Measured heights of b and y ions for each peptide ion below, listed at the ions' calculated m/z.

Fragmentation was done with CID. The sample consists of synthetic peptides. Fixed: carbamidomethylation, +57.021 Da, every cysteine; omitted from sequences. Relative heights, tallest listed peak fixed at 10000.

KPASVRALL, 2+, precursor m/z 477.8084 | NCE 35
226.15	1018 = b2
242.15	50 = b5^2
245.19	47 = y2
286.20	27 = y5^2
297.19	157 = b3
316.22	16 = y3
320.20	80 = b6^2
329.72	16 = y6^2
355.72	215 = b7^2
365.23	34 = y7^2
384.22	125 = b4
412.26	3015 = b8^2
413.76	9102 = y8^2
472.32	232 = y4
483.29	40 = b5
571.39	422 = y5
639.39	63 = b6
658.42	2374 = y6
710.43	62 = b7
729.46	3892 = y7
823.51	126 = b8
826.51	10000 = y8

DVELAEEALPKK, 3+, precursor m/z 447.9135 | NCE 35
147.11	155 = y1
186.63	46 = y3^2
215.10	1914 = b2
243.18	127 = y4^2
275.21	34 = y2
278.69	87 = y5^2
343.22	127 = y6^2
344.15	497 = b3
372.26	269 = y3
407.74	286 = y7^2
443.26	43 = y8^2
457.23	105 = b4
485.34	1159 = y4
499.80	2778 = y9^2
528.27	137 = b5
556.38	337 = y5
564.32	10000 = y10^2
598.31	938 = b11^2
613.85	182 = y11^2
657.31	48 = b6
685.42	382 = y6
786.35	35 = b7
814.47	6 = y7
857.39	42 = b8
885.50	9 = y8
970.47	5 = b9

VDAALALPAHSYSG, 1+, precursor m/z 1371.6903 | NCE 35
470.26	23 = b5
541.30	341 = b6
550.23	973 = y5
621.26	114 = y6
654.38	609 = b7
718.32	10000 = y7
751.43	36 = b8
822.47	262 = b9
831.40	2262 = y8
902.44	1095 = y9
959.53	2517 = b10
1015.52	522 = y10
1046.56	2404 = b11
1086.56	296 = y11
1157.59	4456 = y12
1209.63	1814 = b12
1272.62	178 = y13
1296.66	1647 = b13

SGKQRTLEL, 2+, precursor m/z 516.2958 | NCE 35
145.06	5 = b2
201.11	10 = b4^2
261.14	292 = y2
273.16	323 = b3
279.16	43 = b5^2
316.19	48 = y5^2
329.69	171 = b6^2
374.23	78 = y3
380.22	94 = y6^2
386.23	1885 = b7^2
401.21	664 = b4
444.27	2234 = y7^2
450.75	10000 = b8^2
472.78	897 = y8^2
475.28	344 = y4
557.32	724 = b5
631.38	1443 = y5
658.36	627 = b6
759.44	3120 = y6
771.45	2949 = b7
887.53	105 = y7
900.49	877 = b8
944.55	12 = y8

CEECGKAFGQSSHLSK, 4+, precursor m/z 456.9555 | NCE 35
147.11	1203 = y1
162.10	121 = y4^3
174.12	41 = y3^2
191.11	1151 = y5^3
220.12	66 = y6^3
234.14	3033 = y2
242.65	2196 = y4^2
286.16	1812 = y5^2
290.08	4478 = b2
329.68	2830 = y6^2
347.23	4593 = y3
354.52	1050 = y10^3
397.22	1944 = y11^3
416.22	7263 = y12^3
418.16	2502 = b7^2
419.12	4682 = b3
422.22	8952 = y8^2
469.57	9211 = y13^3
484.29	5373 = y4
491.69	1195 = b8^2
493.53	3199 = b13^3
495.75	6708 = y9^2
512.58	8325 = y14^3
520.20	7502 = b9^2
531.23	9847 = b14^3
531.27	9847 = y10^2
555.59	3694 = y15^3
560.24	8866 = b15^3
571.32	10000 = y5
579.15	1348 = b4
584.23	3160 = b10^2
595.32	788 = y11^2
623.83	3572 = y12^2
627.75	1059 = b11^2
636.18	3400 = b5
658.35	7971 = y6
671.26	950 = b12^2
703.85	969 = y13^2
739.79	1238 = b13^2
764.27	1084 = b6
768.37	536 = y14^2
786.41	718 = y7
796.34	78 = b14^2
832.89	152 = y15^2
835.31	348 = b7
839.85	72 = b15^2
843.43	1462 = y8
982.38	145 = b8
990.50	33 = y9
1039.40	134 = b9
1061.54	55 = y10

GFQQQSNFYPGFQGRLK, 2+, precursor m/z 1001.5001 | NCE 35
333.16	101 = b3
416.30	65 = y3
461.21	137 = b4
473.32	514 = y4
533.30	22 = y9^2
589.27	267 = b5
601.38	549 = y5
676.30	106 = b6
707.37	83 = y12^2
748.45	276 = y6
771.40	178 = y13^2
790.35	106 = b7
805.47	500 = y7
835.43	238 = y14^2
871.91	40 = b15^2
899.46	512 = y15^2
902.52	10000 = y8
937.42	967 = b8
1065.58	2820 = y9
1100.48	1017 = b9
1197.53	71 = b10
1212.65	920 = y10
1254.55	51 = b11
1326.70	777 = y11
1401.62	167 = b12
1413.73	1415 = y12
1529.68	218 = b13
1541.79	484 = y13
1586.70	27 = b14
1669.84	199 = y14
1742.80	102 = b15
1797.90	6 = y15
1855.89	51 = b16

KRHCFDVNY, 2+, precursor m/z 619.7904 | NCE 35
182.08	107 = y1
285.20	742 = b2
291.65	62 = b4^2
296.12	1533 = y2
365.18	103 = b5^2
395.19	1165 = y3
422.70	3000 = b6^2
472.23	4314 = b7^2
477.69	46 = y7^2
510.22	139 = y4
529.25	10000 = b8^2
555.74	241 = y8^2
582.29	285 = b4
657.29	195 = y5
729.36	1377 = b5
817.32	188 = y6
844.39	6475 = b6
943.46	3206 = b7
954.38	1265 = y7
1057.50	154 = b8
1110.48	303 = y8